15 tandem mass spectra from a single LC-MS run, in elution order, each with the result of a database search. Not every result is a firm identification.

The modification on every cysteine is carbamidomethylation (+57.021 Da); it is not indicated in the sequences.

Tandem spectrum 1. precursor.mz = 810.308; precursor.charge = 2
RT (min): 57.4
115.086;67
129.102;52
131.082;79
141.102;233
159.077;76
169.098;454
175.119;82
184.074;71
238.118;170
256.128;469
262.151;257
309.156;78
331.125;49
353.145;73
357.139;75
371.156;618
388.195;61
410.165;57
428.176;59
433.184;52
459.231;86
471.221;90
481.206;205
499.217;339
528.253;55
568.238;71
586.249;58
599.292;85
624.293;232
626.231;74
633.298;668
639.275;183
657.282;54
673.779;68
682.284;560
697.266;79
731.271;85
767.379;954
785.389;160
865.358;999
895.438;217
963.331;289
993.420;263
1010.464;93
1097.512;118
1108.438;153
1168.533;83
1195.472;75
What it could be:
1. SAPASDGAPAAS(ph)AGS(ph)SR (confidence 90%)
2. SAPASDGAPAAS(ph)AGSS(ph)R (confidence 5%)
Same sequence; the site is what is uncertain.
Annotation, assuming the first: 865.358 [y(9)-H3PO4], 371.156 [int(PASD)], 682.284 [y(15)-H3PO4^2], 256.128 [b(3)], 169.098 [int(AP)], 499.217 [int(PASDGA)], 963.331 [y(9)], 993.420 [y(11)-H3PO4], 262.151 [y(2)], 141.102 [int(AP-CO)], 639.275 [b(8)-H2O], 238.118 [b(3)-H2O], 1108.438 [y(12)-H3PO4], 459.231 [y(5)-H3PO4], 731.271 [y(15)^2], 175.119 [y(1)], 697.266 [y(7)-H3PO4], 131.082 [a(2)], 309.156 [b(4)-H2O], 159.077 [b(2)], 1195.472 [y(13)-H3PO4], 626.231 [y(6)-H3PO4], 568.238 [b(7)-H2O], 388.195 [y(4)-H3PO4], 428.176 [int(PASDG)], 586.249 [b(7)], 657.282 [b(8)], 433.184 [y(9)-H3PO4^2], 331.125 [int(ASDG)]

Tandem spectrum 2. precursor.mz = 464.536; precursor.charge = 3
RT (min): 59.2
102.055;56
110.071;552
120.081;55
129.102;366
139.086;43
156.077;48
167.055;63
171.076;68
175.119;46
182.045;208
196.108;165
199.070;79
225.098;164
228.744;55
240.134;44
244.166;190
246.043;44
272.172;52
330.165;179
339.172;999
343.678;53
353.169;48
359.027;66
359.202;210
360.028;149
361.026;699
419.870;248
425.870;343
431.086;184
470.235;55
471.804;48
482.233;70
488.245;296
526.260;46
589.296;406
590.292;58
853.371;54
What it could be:
1. HSSLGGS(ph)PTESPR (confidence 95%)
2. HSS(ph)LGGSPTESPR (confidence 5%)
Same sequence; the site is what is uncertain.
Annotation, assuming the first: 110.071 [H immonium], 589.296 [y(5)], 488.245 [y(4)], 359.202 [y(3)], 225.098 [b(2)], 482.233 [b(5)], 102.055 [E immonium], 470.235 [y(4)-H2O], 343.678 [y(6)^2], 272.172 [y(2)], 353.169 [b(8)-H3PO4^2], 175.119 [y(1)]

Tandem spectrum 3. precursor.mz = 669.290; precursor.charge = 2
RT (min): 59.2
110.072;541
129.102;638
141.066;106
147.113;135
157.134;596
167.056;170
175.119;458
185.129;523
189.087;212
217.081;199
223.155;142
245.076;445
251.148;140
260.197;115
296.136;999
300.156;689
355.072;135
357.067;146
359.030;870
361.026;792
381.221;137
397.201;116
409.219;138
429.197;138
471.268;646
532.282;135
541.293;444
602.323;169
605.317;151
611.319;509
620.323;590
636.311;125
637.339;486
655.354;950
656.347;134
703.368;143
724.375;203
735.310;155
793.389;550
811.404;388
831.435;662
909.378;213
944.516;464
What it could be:
1. LADESS(ph)PSPAQR (confidence 50%)
2. LADESSPS(ph)PAQR (confidence 45%)
Same sequence; the site is what is uncertain.
Annotation, assuming the first: 655.354 [y(6)], 300.156 [b(3)], 471.268 [y(4)], 157.134 [a(2)], 185.129 [b(2)], 637.339 [y(6)-H2O], 175.119 [y(1)], 811.404 [y(8)-H3PO4], 909.378 [y(8)], 724.375 [y(7)-H3PO4], 429.197 [b(4)]

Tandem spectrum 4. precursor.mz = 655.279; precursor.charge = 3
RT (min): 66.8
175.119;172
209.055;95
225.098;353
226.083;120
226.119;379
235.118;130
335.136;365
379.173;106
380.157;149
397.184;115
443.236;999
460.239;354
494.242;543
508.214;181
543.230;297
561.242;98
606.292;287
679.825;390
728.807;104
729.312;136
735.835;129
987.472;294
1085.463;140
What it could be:
1. (pyro)-QNGPQFSHPSGPHS(ph)PGNR (confidence 85%)
Annotation: 443.236 [y(4)], 494.242 [y(10)-H3PO4^2], 679.825 [y(13)-H3PO4^2], 226.119 [int(PQ)], 225.098 [int(SH)], 543.230 [y(10)^2], 987.472 [y(10)-H3PO4], 606.292 [y(12)-H3PO4^2], 508.214 [b(5)], 175.119 [y(1)], 380.157 [b(4)], 729.312 [y(13)^2 isotope], 235.118 [int(HP)], 226.083 [b(2)], 397.184 [int(NGPQ)], 379.173 [int(HPSG)], 728.807 [y(13)^2], 561.242 [y(15)^3], 209.055 [b(2)-NH3]

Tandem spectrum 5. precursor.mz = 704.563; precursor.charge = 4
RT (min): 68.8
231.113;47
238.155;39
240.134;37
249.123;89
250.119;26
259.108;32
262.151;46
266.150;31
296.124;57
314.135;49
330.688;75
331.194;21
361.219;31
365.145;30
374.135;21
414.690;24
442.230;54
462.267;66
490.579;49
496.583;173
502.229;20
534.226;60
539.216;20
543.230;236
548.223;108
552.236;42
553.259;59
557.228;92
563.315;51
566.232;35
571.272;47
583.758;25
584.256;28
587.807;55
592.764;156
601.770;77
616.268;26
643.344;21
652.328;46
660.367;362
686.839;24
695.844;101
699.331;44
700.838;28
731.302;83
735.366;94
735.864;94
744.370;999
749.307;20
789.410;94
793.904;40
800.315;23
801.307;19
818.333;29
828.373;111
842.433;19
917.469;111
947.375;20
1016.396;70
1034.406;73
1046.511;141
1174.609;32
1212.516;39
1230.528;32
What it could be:
1. EFDKNDSES(ph)PVPSEKEQEPTTVSR (confidence 70%)
2. EFDKNDS(ph)ESPVPSEKEQEPTTVSR (confidence 30%)
Same sequence; the site is what is uncertain.
Annotation, assuming the first: 744.370 [y(13)^2], 660.367 [y(6)], 496.583 [y(13)^3], 1046.511 [y(9)], 917.469 [y(8)], 695.844 [y(12)^2], 735.864 [y(13)-NH3^2], 789.410 [y(7)], 735.366 [y(13)-H2O^2], 249.123 [a(2)], 731.302 [b(6)-H2O], 330.688 [y(6)^2], 1034.406 [b(9)-H3PO4], 462.267 [y(4)], 296.124 [int(PSE-H2O)], 587.807 [y(10)^2], 442.230 [int(PSEK)], 563.315 [y(5)], 314.135 [int(PSE)], 571.272 [int(PSEKE)], 262.151 [y(2)], 652.328 [y(11)^2], 699.331 [int(PSEKEQ)], 793.904 [y(14)^2], 566.232 [b(10)-H3PO4^2], 1230.528 [b(11)-H3PO4], 1174.609 [y(10)], 259.108 [b(2)-H2O], 361.219 [y(3)], 818.333 [b(7)-H2O], 616.268 [b(5)-H2O], 686.839 [y(12)-H2O^2], 374.135 [b(3)-H2O], 643.344 [y(6)-NH3], 749.307 [b(6)], 947.375 [b(8)-H2O], 502.229 [b(4)-H2O], 842.433 [y(15)^2]

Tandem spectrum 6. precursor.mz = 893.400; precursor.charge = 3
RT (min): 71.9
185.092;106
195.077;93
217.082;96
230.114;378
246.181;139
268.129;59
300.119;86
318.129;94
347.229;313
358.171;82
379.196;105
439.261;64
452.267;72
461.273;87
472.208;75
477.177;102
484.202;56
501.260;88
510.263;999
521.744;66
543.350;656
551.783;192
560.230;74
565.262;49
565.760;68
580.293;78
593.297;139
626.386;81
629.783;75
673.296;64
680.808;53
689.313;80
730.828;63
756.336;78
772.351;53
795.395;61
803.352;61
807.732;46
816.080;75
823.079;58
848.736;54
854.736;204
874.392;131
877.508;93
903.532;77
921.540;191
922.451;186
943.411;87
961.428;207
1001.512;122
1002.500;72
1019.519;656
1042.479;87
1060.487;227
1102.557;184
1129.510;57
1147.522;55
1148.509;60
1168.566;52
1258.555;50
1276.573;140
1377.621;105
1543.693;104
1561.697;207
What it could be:
1. TQQSDKDASVSETTT(ph)PPTT(ph)PVTVK (confidence 85%)
2. TQQSDKDASVSETT(ph)TPPTT(ph)PVTVK (confidence 5%)
Same sequence; the site is what is uncertain.
Annotation, assuming the first: 510.263 [y(9)^2], 543.350 [y(5)], 1019.519 [y(9)], 230.114 [b(2)], 347.229 [y(3)], 1060.487 [b(10)], 961.428 [b(9)], 1561.697 [b(15)-H3PO4], 551.783 [y(10)-H3PO4^2], 921.540 [y(9)-H3PO4], 1102.557 [y(10)-H3PO4], 1276.573 [b(12)], 246.181 [y(2)], 874.392 [b(8)], 1001.512 [y(9)-H2O], 1377.621 [b(13)], 477.177 [int(TT(ph)PP)], 217.082 [int(SE)], 318.129 [int(SET)], 501.260 [y(9)-H2O^2], 461.273 [y(9)-H3PO4^2], 1042.479 [b(10)-H2O], 943.411 [b(9)-H2O], 300.119 [int(SET-H2O)], 358.171 [b(3)], 626.386 [y(6)-H3PO4], 689.313 [b(13)^2], 472.208 [b(9)-H2O^2], 629.783 [b(12)-H2O^2], 560.230 [b(5)], 1002.500 [y(9)-NH3], 565.760 [b(11)-H2O^2 isotope], 521.744 [b(10)-H2O^2], 673.296 [int(PPTT(ph)PV)], 730.828 [b(14)-H2O^2], 803.352 [b(7)], 1129.510 [b(11)-H2O], 1147.522 [b(11)], 1258.555 [b(12)-H2O], 565.262 [b(11)-H2O^2]

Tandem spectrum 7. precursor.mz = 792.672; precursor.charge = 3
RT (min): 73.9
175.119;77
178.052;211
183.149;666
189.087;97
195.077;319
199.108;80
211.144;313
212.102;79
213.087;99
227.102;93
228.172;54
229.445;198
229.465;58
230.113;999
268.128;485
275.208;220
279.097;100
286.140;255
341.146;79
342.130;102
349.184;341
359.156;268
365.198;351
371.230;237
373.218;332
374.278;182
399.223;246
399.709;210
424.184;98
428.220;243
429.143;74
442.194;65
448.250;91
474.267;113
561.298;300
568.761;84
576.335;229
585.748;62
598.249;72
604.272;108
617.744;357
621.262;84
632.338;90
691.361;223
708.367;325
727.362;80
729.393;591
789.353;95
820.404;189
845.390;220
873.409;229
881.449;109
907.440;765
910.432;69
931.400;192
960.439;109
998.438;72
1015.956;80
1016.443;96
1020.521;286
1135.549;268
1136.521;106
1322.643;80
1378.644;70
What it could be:
1. TQETELT(ph)DNEDISEDSDVKK (confidence 95%)
Annotation: 230.113 [b(2)], 907.440 [y(8)], 1020.521 [y(9)], 359.156 [b(3)], 1135.549 [y(10)], 576.335 [y(5)], 691.361 [y(6)], 275.208 [y(2)], 845.390 [y(15)-H3PO4^2], 820.404 [y(7)], 374.278 [y(3)], 960.439 [y(17)-H3PO4^2], 342.130 [b(3)-NH3], 213.087 [b(2)-NH3], 212.102 [b(2)-H2O], 341.146 [b(3)-H2O], 1378.644 [y(12)], 442.194 [b(4)-H2O]

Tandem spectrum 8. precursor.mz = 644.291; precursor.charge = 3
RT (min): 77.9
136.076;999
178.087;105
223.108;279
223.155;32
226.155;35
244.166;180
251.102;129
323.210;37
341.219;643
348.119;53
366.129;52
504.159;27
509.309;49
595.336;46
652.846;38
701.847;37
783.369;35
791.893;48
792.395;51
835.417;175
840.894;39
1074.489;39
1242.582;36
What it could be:
1. YSDYDGTSRLPS(ph)PAPPK (confidence 75%)
2. YSDYDGTS(ph)RLPSPAPPK (confidence 15%)
3. YSDYDGT(ph)SRLPSPAPPK (confidence 10%)
Same sequence; the site is what is uncertain.
Annotation, assuming the first: 136.076 [Y immonium], 341.219 [y(3)], 223.108 [a(2)], 244.166 [y(2)], 835.417 [y(16)-H3PO4^2], 251.102 [b(2)], 348.119 [b(3)-H2O], 366.129 [b(3)], 792.395 [y(15)-H3PO4^2 isotope], 509.309 [y(5)], 791.893 [y(15)-H3PO4^2], 595.336 [y(12)-H3PO4^2], 840.894 [y(15)^2], 652.846 [y(13)-H3PO4^2], 701.847 [y(13)^2], 323.210 [y(3)-H2O], 783.369 [y(14)^2], 226.155 [y(2)-H2O]

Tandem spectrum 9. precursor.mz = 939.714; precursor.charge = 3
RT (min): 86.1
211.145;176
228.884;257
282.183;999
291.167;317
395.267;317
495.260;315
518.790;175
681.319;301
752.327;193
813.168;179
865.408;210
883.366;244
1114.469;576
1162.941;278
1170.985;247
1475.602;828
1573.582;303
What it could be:
1. APLLTEQQHQPES(ph)GEES(ph)DGEGFGSK (confidence 85%)
Annotation: 282.183 [b(3)], 395.267 [b(4)], 291.167 [y(3)], 495.260 [y(5)], 1573.582 [y(15)-H3PO4], 681.319 [y(7)], 1162.941 [y(21)-H3PO4^2], 211.145 [int(PL)]

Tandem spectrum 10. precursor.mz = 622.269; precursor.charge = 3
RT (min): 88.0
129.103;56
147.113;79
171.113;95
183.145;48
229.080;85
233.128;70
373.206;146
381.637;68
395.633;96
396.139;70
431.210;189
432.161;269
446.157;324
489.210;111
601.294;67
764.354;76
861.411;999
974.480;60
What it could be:
1. T(ph)PCSDIHIPYNNPEK (confidence 65%)
2. TPCS(ph)DIHIPYNNPEK (confidence 25%)
Same sequence; the site is what is uncertain.
Annotation, assuming the first: 861.411 [y(7)], 446.157 [b(7)^2], 431.210 [y(7)^2], 373.206 [y(3)], 489.210 [int(PYNN)], 147.113 [y(1)], 764.354 [y(6)], 601.294 [y(5)], 974.480 [y(8)], 129.103 [y(1)-H2O]

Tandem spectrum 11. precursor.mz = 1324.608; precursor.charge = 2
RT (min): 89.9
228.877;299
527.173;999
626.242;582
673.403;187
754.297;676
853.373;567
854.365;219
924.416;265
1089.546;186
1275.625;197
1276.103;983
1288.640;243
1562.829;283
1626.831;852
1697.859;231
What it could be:
1. (ac)-S(ph)DAGGDVQVAPAAVAQGPM(ox)DKEGALR (confidence 90%)
Annotation: 527.173 [b(6)-H3PO4], 1626.831 [y(16)], 754.297 [b(8)-H3PO4], 626.242 [b(7)-H3PO4], 853.373 [b(9)-H3PO4], 1562.829 [y(16)-CH4SO], 924.416 [b(10)-H3PO4], 1288.640 [y(12)], 1697.859 [y(17)], 1275.625 [parent-H3PO4^2], 673.403 [y(6)], 1089.546 [y(10)]

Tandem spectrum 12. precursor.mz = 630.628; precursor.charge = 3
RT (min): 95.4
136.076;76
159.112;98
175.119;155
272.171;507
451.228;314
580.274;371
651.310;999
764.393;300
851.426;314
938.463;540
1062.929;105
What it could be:
1. LNKS(ph)GEGSVSSLAEFER (confidence 50%)
2. LNKSGEGS(ph)VSSLAEFER (confidence 35%)
Same sequence; the site is what is uncertain.
Annotation, assuming the first: 651.310 [y(5)], 938.463 [y(8)], 580.274 [y(4)], 451.228 [y(3)], 851.426 [y(7)], 764.393 [y(6)], 175.119 [y(1)]

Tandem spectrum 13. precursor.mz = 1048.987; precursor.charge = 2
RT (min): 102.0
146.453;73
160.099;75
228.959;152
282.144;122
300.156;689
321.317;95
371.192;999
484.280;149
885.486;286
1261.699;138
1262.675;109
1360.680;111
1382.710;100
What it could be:
1. (ac)-ASVAISS(ph)PPLS(ph)PLGNNKDK (confidence 65%)
2. (ac)-ASVAIS(ph)SPPLS(ph)PLGNNKDK (confidence 20%)
Same sequence; the site is what is uncertain.
Annotation, assuming the first: 371.192 [b(4)], 300.156 [b(3)], 885.486 [y(8)], 484.280 [b(5)], 1261.699 [y(12)-H3PO4], 282.144 [b(3)-H2O]

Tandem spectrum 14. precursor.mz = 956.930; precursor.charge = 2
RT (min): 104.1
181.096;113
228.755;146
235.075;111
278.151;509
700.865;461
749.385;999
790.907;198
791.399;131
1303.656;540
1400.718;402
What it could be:
1. SM(ox)T(ph)PPPFETAAANAAAAAK (confidence 60%)
Annotation: 749.385 [y(16)^2], 1303.656 [y(14)], 700.865 [y(15)^2], 1400.718 [y(15)], 790.907 [y(17)-H3PO4^2], 235.075 [b(2)]

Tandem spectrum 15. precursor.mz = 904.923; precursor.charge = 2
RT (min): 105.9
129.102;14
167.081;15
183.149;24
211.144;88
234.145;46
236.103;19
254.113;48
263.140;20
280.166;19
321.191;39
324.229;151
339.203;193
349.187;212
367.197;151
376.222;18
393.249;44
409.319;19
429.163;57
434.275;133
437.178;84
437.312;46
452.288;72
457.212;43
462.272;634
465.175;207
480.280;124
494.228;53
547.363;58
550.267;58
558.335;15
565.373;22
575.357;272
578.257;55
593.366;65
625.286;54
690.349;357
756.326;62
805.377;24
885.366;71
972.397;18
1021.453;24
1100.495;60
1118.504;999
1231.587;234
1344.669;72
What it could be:
1. SS(ph)PLLIPSEDPVMESK (confidence 75%)
2. S(ph)SPLLIPSEDPVMESK (confidence 25%)
Same sequence; the site is what is uncertain.
Annotation, assuming the first: 1118.504 [y(10)], 690.349 [y(6)], 1231.587 [y(11)], 465.175 [b(4)], 367.197 [b(4)-H3PO4], 324.229 [int(PLL)], 480.280 [b(5)-H3PO4], 211.144 [int(PL)], 437.178 [a(4)], 1344.669 [y(12)], 593.366 [b(6)-H3PO4], 1100.495 [y(10)-H2O], 550.267 [a(5)], 429.163 [int(PSED)], 578.257 [b(5)], 625.286 [int(PSEDPV)], 494.228 [y(4)], 254.113 [b(3)-H3PO4], 437.312 [int(PLLI)], 234.145 [y(2)], 457.212 [int(PVME)], 183.149 [int(PL-CO)], 1021.453 [y(9)], 805.377 [y(7)], 129.102 [y(1)-H2O]

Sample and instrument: The analysed material came from Caenorhabditis elegans. Young adult worms sonicated in PTS buffer; biotinylated proteins enriched on streptavidin agarose; reduced, alkylated, trypsin digested, detergent removed, C18 desalted. Experimental condition: material: whole animals, neuronal proteins labelled by TurboID; genotype: pan-neuronal pkc-1(A160E) gain of function; pan-neuronal TurboID; time: young adult; extract: streptavidin-enriched proteins, phosphopeptides. Digested with trypsin. Spectra from Q Exactive HF, fragmentation method HCD.